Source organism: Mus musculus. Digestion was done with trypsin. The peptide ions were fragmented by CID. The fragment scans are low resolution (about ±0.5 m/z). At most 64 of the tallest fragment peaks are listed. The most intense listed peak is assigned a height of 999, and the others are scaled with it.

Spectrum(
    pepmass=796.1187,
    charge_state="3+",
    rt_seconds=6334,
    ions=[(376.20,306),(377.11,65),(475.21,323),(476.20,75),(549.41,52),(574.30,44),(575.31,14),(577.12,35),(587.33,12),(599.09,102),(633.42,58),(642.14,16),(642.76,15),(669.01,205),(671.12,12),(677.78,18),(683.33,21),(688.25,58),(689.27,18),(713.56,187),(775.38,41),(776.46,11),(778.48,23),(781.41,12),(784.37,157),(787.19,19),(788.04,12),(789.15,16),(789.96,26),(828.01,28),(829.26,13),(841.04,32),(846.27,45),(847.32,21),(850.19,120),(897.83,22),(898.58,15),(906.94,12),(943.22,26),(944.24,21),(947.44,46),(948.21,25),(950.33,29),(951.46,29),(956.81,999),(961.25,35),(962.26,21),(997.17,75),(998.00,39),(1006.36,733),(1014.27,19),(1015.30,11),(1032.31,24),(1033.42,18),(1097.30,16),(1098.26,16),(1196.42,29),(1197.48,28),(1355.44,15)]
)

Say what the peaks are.
y1 +K(+229.16) (376.20) | y2 +V (475.21) | y3 +V (574.30) | y4 +N (688.25) | y6 +GT (846.27) | y7 +D (961.25) | y8 +A (1032.31) | b3 +(+229.16)-FSL (577.12) | b6 +PLY (950.33) | b8 +FV (1196.42) | b8 2+ (599.09) | b11 2+ +SAA (713.56) | b14 2+ +DGT (850.19) | b16 2+ +NV (956.81) | b17 2+ +V (1006.36) | b10-H2O 2+ (669.01) | b15-H2O 2+ (897.83) | b16-H2O 2+ (947.44) | y2 isotope (476.20) | y3 isotope (575.31) | y4 isotope (689.27) | y6 isotope (847.32) | y7 isotope (962.26) | y8 isotope (1033.42)

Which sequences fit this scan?
1) (+229.16)-FSLPLYFVSAADGTNVVK(+229.16), high, 99%

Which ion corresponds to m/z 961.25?
Assignment for m/z 961.25: y7, i.e. the last 7 residues (DGTNVVK), charge 1+.

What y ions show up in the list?
y1, y2, y3, y4, y6, y7 and y8.

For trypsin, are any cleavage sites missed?
The peptide contains none.